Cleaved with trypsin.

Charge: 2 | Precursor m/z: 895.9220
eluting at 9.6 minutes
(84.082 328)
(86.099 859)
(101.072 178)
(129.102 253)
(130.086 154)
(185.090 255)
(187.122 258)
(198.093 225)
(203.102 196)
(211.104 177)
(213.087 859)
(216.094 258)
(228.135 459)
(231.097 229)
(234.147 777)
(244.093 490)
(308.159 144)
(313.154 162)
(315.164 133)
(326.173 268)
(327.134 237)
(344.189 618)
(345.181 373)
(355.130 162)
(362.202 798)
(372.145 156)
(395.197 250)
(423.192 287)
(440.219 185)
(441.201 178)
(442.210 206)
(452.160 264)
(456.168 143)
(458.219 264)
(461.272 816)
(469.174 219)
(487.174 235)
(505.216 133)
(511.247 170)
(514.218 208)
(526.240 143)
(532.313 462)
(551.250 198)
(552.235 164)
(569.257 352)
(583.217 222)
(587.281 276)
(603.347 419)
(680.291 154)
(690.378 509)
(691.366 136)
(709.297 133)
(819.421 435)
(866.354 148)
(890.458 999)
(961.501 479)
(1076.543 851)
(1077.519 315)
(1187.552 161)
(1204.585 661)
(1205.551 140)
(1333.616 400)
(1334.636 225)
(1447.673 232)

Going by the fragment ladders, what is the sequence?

The 2+ precursor ion, m/z 895.9220, has neutral mass 1789.829 Da.

The y series is read from the C-terminus and starts from water plus a proton (19.018):
y2 234.147: +215.129 = a gap consistent with K + S
y3 362.202: +128.055 = Q
y4 461.272: +99.070 = V
y5 532.313: +71.041 = A
y6 603.347: +71.034 = A
y7 690.378: +87.031 = S
y8 819.421: +129.043 = E
y9 890.458: +71.037 = A
y10 961.501: +71.043 = A
y11 1076.543: +115.042 = D
y12 1204.585: +128.042 = Q
y13 1333.616: +129.031 = E
y14 1447.673: +114.057 = N
Going from the last y ion to the whole peptide (MH+): 343.16 = an unresolved gap

Here is the b series, read from the N-terminus and starting from a proton (1.007):
b2 231.097: +230.090 = a gap consistent with E + T, or M + V
b3 344.189: +113.092 = L/I
b4 458.219: +114.030 = N
b5 587.281: +129.062 = E

Sequence with mass gaps: {230.090}LNEQDAAESAAVQ{215.129}. Read L as L or I.

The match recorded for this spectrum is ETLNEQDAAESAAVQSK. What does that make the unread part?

230.090: ET, 230.090 by calculation
215.129: SK, 215.127 by calculation
Its calculated mass is 1789.833 Da, and the precursor gives 1789.829.

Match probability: 99%
Peak assignments:
mz,ion
84.082,immonium K-NH3
86.099,immonium L/I
101.072,immonium Q
129.102,y_1-H2O
130.086,y_1-NH3
203.102,a_2
213.087,b_2-H2O
216.094,int(QS)
228.135,int(LN)
231.097,b_2
234.147,y_2
244.093,int(NE)
315.164,int(VQS)
326.173,b_3-H2O
344.189,b_3
345.181,y_3-NH3
362.202,y_3
440.219,b_4-H2O
441.201,b_4-NH3
458.219,b_4
461.272,y_4
487.174,int(NEQD)
532.313,y_5
569.257,b_5-H2O
587.281,b_5
603.347,y_6
690.378,y_7
819.421,y_8
890.458,y_9
961.501,y_10
1076.543,y_11
1187.552,y_12-NH3
1204.585,y_12
1333.616,y_13
1334.636,y_13 isotope
1447.673,y_14